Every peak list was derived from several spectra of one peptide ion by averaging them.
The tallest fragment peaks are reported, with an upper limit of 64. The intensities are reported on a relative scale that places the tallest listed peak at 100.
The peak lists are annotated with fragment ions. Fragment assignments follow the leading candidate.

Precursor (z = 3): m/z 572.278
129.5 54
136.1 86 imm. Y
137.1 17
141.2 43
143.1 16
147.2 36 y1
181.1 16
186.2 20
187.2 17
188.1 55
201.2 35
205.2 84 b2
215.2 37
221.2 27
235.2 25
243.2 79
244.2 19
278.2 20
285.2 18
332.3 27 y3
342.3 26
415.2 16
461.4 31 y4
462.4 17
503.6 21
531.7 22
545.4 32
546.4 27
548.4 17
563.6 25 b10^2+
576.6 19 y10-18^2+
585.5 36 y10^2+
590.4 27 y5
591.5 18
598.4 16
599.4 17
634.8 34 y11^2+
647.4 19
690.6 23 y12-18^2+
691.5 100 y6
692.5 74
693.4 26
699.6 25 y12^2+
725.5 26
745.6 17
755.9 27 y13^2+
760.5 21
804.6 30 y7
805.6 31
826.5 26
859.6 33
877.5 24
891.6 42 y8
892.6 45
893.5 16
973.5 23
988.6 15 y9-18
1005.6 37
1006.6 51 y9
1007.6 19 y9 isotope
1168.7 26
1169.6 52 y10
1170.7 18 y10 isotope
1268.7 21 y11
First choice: GM[Oxidation]LEVYN[Deamidated]SLTEEGKK
P(correct): 99%
Mods: oxidation on M2 and deamidation on N7
Theoretical neutral mass: 1713.8131 Da
Cleavages seen: 12 of 14
Order not fixed by the main ion series: G1-M2, G13-K14

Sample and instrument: The origin of the sample is Zea mays. These are HCD spectra. MS2 resolution: low (0.5 m/z tolerance).